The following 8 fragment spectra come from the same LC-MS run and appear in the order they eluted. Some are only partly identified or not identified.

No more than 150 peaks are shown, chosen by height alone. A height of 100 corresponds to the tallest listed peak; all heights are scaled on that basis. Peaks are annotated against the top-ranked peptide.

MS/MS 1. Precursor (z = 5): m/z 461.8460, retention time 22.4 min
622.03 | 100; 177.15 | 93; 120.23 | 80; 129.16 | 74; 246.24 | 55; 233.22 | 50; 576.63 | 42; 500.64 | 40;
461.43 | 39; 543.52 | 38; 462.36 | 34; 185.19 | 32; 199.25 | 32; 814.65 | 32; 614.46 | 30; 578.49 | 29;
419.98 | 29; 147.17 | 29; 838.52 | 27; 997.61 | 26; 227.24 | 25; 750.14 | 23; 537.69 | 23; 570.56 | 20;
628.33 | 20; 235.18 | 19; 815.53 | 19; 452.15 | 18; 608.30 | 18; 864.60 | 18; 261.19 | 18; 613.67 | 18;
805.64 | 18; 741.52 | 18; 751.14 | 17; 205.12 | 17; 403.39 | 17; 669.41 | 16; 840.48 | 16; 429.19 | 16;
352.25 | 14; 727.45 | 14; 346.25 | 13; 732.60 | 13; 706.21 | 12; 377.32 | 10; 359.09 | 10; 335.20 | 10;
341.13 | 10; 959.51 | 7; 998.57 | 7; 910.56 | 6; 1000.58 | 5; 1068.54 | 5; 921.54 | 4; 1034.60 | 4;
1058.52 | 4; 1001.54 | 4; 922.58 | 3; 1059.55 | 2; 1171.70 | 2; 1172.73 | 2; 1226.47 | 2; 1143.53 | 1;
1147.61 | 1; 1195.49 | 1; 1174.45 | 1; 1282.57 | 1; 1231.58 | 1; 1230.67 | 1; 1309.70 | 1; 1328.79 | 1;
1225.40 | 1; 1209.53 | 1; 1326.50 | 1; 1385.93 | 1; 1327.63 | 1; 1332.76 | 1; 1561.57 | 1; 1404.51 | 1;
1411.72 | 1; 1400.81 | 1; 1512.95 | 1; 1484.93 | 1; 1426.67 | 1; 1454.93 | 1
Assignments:
m/z 147.17: y1
m/z 346.25: y3
m/z 403.39: y4
m/z 669.41: y6
m/z 1000.58: y9
m/z 814.65: y15^2+
m/z 543.52: y15^3+
m/z 576.63: y16^3+
m/z 205.12: b2
m/z 352.25: b3
m/z 233.22: b4^2+
m/z 578.49: b5
m/z 129.16: y1-H2O
m/z 805.64: y15-H2O^2+
m/z 1058.52: b10-H2O
m/z 177.15: a2
m/z 750.14: b14^2+ or y14^2+
m/z 120.23: imm(F)
m/z 1001.54: y9 isotope
Candidate sequences:
- GFFLLVEGGRIDHGHHEGKAK selected as M+1, 0.99

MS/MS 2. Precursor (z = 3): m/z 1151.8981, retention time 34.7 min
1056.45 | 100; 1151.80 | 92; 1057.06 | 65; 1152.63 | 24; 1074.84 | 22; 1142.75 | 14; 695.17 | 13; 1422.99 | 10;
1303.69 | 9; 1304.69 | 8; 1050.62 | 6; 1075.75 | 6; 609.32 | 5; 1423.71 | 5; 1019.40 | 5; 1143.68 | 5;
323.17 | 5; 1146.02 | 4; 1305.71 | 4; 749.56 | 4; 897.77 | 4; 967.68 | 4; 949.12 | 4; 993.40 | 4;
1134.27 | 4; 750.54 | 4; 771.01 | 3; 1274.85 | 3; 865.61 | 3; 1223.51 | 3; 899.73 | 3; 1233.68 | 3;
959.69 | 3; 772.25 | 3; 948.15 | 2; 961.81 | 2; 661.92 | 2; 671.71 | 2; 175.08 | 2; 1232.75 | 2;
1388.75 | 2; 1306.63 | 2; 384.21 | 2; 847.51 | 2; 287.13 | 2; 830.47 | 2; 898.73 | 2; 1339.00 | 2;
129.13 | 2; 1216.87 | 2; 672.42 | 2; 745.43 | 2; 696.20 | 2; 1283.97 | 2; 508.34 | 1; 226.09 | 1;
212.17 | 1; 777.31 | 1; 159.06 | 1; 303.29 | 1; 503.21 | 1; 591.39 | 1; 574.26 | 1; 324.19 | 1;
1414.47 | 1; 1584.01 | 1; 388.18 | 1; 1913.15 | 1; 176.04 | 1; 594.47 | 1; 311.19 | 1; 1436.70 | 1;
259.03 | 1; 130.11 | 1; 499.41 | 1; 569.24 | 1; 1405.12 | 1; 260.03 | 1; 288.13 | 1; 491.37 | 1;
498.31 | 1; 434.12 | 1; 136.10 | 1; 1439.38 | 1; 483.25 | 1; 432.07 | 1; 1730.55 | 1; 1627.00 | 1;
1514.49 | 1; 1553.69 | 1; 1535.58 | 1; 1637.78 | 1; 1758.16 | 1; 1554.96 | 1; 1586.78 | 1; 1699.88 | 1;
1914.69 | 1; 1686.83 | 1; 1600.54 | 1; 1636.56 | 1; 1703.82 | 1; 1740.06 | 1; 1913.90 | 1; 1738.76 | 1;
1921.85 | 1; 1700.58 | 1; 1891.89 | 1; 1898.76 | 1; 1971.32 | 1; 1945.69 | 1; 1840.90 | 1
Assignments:
m/z 175.08: y1
m/z 1233.68: y13
m/z 899.73: y19^2+
m/z 1074.84: y22^2+
m/z 1274.85: y26^2+
m/z 1422.99: y29^2+
m/z 949.12: y29^3+
m/z 1056.45: y32^3+
m/z 287.13: b3
m/z 384.21: b4
m/z 609.32: b6
m/z 1223.51: b24^2+
Candidate sequences:
- TGQPPQPAQSGQQPPRPPASPDEPSVAASSVGSSR selected as M+1, 0.80
- TGQPPQPAQ[+0.9840]SGQQPPRPPASPDEPSVAASSVGSSR, 0.05
Either deamidation, or the instrument picked a heavier isotope.

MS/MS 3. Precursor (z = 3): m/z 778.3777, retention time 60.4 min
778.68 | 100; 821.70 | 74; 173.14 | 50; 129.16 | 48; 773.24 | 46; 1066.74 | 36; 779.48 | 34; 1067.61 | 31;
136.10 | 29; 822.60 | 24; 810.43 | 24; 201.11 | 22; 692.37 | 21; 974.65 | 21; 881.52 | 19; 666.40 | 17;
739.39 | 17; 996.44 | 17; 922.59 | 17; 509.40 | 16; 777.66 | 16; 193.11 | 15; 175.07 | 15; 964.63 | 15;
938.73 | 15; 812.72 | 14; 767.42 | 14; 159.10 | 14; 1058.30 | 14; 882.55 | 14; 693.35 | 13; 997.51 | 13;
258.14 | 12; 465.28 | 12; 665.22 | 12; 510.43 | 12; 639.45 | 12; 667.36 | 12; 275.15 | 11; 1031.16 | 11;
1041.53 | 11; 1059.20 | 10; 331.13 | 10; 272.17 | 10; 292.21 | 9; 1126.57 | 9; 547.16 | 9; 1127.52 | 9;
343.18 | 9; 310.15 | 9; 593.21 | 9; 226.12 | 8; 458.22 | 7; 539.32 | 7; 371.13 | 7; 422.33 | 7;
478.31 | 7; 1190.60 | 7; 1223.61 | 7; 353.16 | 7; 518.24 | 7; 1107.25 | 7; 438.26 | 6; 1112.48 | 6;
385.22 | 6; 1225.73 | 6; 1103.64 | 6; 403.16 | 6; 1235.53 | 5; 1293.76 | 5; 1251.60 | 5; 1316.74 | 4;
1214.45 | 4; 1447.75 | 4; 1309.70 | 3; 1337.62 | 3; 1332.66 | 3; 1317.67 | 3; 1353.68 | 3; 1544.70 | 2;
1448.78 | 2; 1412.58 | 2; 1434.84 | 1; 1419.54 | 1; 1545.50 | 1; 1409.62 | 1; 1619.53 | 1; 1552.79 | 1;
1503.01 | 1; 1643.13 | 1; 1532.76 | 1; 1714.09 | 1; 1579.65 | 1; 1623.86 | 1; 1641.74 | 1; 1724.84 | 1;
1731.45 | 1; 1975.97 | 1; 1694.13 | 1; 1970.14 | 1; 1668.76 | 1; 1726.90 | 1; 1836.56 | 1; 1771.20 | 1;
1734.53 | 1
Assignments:
m/z 275.15: y2
m/z 422.33: y3
m/z 509.40: y4
m/z 739.39: y6
m/z 810.43: y7
m/z 881.52: y8
m/z 996.44: y9
m/z 938.73: y16^2+
m/z 1066.74: y19^2+
m/z 201.11: b2
m/z 258.14: b3
m/z 458.22: b5
m/z 1190.60: b11
m/z 1337.62: b12
m/z 129.16: y1-H2O
m/z 1126.57: y10-NH3
m/z 173.14: a2
m/z 1309.70: a12
m/z 136.10: imm(Y)
m/z 882.55: y8 isotope
m/z 997.51: y9 isotope
Candidate sequences:
- SLGQ[+0.9840]AYRELGNFDAATESFQK, 0.45
- SLGQAYRELGN[+0.9840]FDAATESFQK, 0.25
Positional isomers that this scan does not fully resolve.

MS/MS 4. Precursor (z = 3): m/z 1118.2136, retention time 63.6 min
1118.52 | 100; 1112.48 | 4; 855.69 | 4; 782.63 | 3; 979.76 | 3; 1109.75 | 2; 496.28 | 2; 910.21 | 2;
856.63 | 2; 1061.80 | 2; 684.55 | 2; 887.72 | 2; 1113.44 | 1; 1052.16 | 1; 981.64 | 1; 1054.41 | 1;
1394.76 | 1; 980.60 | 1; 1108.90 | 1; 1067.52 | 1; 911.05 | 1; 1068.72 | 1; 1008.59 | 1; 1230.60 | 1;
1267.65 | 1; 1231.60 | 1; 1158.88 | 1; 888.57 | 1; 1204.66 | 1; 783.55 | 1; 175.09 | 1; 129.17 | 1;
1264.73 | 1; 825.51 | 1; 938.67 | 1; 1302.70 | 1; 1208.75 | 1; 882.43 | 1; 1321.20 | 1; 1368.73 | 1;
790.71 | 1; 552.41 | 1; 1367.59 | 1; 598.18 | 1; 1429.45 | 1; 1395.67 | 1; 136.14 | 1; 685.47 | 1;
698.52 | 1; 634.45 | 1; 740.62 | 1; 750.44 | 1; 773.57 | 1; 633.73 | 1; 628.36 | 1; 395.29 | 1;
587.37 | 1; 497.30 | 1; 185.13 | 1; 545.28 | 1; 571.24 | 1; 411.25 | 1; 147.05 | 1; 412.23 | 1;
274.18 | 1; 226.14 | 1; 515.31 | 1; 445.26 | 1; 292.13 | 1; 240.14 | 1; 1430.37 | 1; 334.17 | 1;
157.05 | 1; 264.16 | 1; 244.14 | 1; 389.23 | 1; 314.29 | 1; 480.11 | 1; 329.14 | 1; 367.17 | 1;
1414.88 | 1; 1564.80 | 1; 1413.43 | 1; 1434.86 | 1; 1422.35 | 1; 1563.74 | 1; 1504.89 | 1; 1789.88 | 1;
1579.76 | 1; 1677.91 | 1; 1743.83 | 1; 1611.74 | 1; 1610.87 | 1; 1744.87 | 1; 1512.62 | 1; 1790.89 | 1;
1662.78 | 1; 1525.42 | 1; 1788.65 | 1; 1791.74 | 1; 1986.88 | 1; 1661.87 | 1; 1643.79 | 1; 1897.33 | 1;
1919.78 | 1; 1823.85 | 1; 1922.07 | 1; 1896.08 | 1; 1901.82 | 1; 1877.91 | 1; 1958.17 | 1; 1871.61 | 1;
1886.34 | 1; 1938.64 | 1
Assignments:
m/z 175.09: y1
m/z 496.28: y4
m/z 825.51: y7
m/z 938.67: y8
m/z 1067.52: y9
m/z 1230.60: y10
m/z 1367.59: y11
m/z 684.55: y11^2+
m/z 1563.74: y13
m/z 782.63: y13^2+
m/z 887.72: y15^2+
m/z 979.76: y17^2+
m/z 1008.59: y25^3+
m/z 587.37: b5
m/z 750.44: b6
m/z 1267.65: b10
m/z 634.45: b10^2+
m/z 698.52: b11^2+
m/z 1579.76: b13
m/z 790.71: b13^2+
m/z 1789.88: b15
m/z 1061.80: b18^2+
m/z 1264.73: b21^2+
m/z 1321.20: b22^2+
m/z 1429.45: b24^2+
m/z 157.05: y1-H2O
m/z 1112.48: p-H2O^3+
m/z 136.14: imm(Y)
m/z 497.30: y4 isotope
m/z 1231.60: y10 isotope
m/z 1368.73: y11 isotope
m/z 1564.80: y13 isotope
m/z 1790.89: b15 isotope
Candidate sequences:
- AEETRYPQQ[+0.9840]YQPSPLPVHYELLTDGYTR, 0.40
- AEETRYPQ[+0.9840]QYQPSPLPVHYELLTDGYTR, 0.40
- AEETRYPQQYQ[+0.9840]PSPLPVHYELLTDGYTR, 0.15
Positional isomers that this scan does not fully resolve.

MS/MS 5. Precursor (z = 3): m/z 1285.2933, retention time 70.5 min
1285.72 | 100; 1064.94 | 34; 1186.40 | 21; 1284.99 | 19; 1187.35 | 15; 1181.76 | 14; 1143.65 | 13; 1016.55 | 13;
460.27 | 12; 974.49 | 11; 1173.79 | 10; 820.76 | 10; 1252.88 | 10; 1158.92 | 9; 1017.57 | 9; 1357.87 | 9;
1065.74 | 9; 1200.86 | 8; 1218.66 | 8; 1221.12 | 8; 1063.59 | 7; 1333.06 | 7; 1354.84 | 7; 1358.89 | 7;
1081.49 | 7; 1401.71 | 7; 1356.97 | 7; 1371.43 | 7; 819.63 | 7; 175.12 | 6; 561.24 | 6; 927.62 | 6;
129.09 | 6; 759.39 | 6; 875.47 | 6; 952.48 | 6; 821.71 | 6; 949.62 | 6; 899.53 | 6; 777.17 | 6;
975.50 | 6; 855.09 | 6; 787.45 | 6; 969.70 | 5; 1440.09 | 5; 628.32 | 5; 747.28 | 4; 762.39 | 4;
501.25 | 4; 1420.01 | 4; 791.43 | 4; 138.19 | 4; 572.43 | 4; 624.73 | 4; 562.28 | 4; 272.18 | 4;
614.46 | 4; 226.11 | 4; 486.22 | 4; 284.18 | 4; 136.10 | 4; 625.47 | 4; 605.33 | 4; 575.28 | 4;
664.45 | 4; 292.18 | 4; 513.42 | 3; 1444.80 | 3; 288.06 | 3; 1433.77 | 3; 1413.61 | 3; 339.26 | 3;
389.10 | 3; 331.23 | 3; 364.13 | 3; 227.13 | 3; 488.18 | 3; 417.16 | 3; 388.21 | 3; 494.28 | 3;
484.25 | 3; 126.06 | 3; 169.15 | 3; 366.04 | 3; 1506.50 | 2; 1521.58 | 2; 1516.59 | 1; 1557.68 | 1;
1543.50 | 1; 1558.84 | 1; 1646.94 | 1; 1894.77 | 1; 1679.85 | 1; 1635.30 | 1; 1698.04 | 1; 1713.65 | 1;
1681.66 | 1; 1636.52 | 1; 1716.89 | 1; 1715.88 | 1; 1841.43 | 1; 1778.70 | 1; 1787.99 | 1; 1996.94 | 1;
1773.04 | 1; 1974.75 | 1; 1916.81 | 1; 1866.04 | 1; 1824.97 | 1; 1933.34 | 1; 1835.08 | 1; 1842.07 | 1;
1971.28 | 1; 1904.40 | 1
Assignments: no ion series assigned
Candidate sequences: unidentified

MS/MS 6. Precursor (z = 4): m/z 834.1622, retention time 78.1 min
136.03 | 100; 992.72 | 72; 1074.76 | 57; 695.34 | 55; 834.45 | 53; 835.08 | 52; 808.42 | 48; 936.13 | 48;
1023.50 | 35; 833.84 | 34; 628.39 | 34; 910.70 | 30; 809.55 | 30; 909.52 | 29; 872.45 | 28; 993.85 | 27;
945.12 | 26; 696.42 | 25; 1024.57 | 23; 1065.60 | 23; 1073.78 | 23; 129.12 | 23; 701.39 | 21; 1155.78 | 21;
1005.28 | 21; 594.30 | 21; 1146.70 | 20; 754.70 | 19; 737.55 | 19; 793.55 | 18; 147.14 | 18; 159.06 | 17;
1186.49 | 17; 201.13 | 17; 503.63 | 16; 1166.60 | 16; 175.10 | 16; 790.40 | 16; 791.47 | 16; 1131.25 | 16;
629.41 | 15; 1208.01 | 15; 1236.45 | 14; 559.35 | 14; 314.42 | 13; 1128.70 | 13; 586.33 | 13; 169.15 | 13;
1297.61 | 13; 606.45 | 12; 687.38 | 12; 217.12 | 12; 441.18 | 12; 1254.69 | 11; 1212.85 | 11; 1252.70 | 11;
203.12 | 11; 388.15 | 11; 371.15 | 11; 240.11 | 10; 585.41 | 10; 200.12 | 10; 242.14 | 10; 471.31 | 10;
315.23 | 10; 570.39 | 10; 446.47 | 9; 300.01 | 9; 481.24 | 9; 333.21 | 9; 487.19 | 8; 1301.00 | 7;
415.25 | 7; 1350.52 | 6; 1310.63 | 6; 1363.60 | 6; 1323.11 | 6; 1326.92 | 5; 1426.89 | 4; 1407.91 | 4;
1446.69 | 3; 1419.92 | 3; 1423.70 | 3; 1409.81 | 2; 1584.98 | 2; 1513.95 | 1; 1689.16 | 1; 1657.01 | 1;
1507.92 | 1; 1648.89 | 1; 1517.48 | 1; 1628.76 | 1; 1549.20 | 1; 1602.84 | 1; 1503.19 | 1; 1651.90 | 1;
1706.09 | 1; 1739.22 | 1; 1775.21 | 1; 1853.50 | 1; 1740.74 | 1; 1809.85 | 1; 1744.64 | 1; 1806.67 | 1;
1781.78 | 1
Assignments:
m/z 147.14: y1
m/z 333.21: y3
m/z 594.30: y5
m/z 695.34: y6
m/z 808.42: y7
m/z 909.52: y8
m/z 1023.50: y9
m/z 1186.49: y10
m/z 701.39: b6
m/z 936.13: b15^2+
m/z 992.72: b16^2+
m/z 1155.78: b18^2+
m/z 1212.85: b19^2+
m/z 129.12: y1-H2O
m/z 790.40: y7-H2O
m/z 441.18: b4-H2O
m/z 1310.63: b21-H2O^2+
m/z 136.03: imm(Y)
m/z 159.06: imm(W)
m/z 696.42: y6 isotope
m/z 809.55: y7 isotope
m/z 1024.57: y9 isotope
Candidate sequences:
- ENSKELPPFWEQRNDLYYNTITNFSVK selected as M+1, 0.95

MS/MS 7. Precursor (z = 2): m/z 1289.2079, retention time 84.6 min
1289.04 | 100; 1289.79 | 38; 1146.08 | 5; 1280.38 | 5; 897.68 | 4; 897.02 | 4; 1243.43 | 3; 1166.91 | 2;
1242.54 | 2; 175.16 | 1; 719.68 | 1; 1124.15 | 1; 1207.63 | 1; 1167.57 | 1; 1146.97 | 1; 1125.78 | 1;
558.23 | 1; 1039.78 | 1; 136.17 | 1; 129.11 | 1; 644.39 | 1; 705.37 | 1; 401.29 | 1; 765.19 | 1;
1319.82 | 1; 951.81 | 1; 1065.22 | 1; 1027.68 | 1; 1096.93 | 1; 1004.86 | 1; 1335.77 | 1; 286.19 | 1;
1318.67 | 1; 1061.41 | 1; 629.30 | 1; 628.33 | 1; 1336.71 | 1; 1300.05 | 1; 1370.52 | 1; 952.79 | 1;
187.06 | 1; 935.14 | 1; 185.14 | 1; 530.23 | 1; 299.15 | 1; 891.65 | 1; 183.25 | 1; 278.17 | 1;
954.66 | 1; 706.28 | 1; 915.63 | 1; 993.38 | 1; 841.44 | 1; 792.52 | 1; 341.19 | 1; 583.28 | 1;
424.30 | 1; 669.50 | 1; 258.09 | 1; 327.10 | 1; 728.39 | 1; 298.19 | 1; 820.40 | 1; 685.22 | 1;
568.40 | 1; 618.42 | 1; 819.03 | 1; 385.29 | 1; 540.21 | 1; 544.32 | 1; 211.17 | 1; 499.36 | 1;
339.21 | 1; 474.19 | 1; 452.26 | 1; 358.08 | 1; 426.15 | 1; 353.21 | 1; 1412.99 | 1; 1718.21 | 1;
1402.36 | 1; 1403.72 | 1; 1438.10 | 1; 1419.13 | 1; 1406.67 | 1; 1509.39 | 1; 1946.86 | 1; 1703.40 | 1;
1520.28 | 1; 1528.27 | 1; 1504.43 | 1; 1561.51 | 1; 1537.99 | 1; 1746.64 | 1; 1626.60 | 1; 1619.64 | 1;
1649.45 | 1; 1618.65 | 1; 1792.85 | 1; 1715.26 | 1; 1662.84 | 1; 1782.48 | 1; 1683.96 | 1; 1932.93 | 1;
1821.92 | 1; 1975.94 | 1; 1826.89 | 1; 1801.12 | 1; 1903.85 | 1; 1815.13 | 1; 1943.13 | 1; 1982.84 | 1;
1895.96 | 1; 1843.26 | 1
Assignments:
m/z 175.16: y1
m/z 401.29: y3
m/z 530.23: y4
m/z 644.39: y5
m/z 719.68: y12^2+
m/z 897.02: y15^2+
m/z 954.66: y16^2+
m/z 1039.78: y18^2+
m/z 1096.93: y19^2+
m/z 1146.08: y20^2+
m/z 187.06: b2
m/z 286.19: b3
m/z 385.29: b4
m/z 499.36: b5
m/z 669.50: b7
m/z 1207.63: y10-NH3
m/z 1335.77: b13-NH3
m/z 258.09: a3
m/z 1336.71: b13-NH3 isotope
Candidate sequences:
- SVVVNGIDLLENVPPRTENELLR selected as M+1, 0.99

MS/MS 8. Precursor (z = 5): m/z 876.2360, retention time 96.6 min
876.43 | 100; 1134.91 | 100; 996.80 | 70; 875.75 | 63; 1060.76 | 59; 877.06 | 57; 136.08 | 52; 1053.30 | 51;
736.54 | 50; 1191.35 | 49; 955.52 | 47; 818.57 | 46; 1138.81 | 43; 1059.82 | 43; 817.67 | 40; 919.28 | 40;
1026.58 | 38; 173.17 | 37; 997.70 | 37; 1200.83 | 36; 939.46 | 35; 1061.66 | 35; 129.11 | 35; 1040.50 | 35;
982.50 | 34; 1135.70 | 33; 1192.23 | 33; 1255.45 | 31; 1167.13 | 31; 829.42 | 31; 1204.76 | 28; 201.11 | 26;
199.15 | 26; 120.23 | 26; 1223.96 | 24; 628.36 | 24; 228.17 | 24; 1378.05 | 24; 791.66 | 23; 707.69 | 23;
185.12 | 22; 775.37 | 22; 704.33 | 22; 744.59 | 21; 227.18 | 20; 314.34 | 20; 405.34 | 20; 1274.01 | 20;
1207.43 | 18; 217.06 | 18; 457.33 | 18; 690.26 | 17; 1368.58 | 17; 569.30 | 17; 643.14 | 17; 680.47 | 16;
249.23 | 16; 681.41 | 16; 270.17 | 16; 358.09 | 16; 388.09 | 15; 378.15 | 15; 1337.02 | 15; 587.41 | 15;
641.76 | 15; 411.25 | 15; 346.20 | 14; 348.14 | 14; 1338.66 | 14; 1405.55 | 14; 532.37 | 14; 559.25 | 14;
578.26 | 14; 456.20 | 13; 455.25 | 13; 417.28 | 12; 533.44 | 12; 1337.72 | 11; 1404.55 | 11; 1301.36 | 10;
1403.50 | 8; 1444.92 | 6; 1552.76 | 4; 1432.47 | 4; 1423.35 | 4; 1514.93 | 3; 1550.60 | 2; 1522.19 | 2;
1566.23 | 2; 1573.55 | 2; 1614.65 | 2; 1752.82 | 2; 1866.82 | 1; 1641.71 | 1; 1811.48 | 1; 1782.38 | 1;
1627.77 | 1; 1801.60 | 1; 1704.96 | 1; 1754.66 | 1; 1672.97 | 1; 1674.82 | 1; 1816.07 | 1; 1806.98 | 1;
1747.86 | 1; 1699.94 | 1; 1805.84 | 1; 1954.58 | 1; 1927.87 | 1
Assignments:
m/z 532.37: y4
m/z 736.54: y13^2+
m/z 996.80: y17^2+
m/z 1053.30: y18^2+
m/z 1134.91: y19^2+
m/z 1191.35: y20^2+
m/z 1255.45: y21^2+
m/z 1337.02: y22^2+
m/z 270.17: b3
m/z 628.36: b6
m/z 775.37: b7
m/z 1368.58: b36^3+
m/z 129.11: y1-H2O
m/z 120.23: imm(F)
m/z 136.08: imm(Y)
Candidate sequences:
- GLVQN[+0.9840]DFAGISEEQCLYQIYIDELYGGLQRPSEDEKKK, 0.45
- GLVQNDFAGISEEQCLYQIYIDELYGGLQRPSEDEKKK selected as M+1, 0.35
- GLVQ[+0.9840]NDFAGISEEQCLYQIYIDELYGGLQRPSEDEKKK, 0.10
Either deamidation, or the instrument picked a heavier isotope.

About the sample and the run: The biological material was derived from Mus musculus. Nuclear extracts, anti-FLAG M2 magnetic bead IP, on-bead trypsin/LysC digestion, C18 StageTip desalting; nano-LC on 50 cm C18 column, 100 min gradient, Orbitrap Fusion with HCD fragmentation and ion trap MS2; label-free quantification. Conditions of this sample: strain: TX1072 female embryonic stem cell line or derived clone; material: embryonic stem cell nuclear extract; extract: anti-FLAG immunoprecipitation, on-bead digest. The proteins were cleaved with trypsin. Mass spectrometer Orbitrap Fusion, fragmentation HCD. MS2 resolution: low (0.5 m/z tolerance).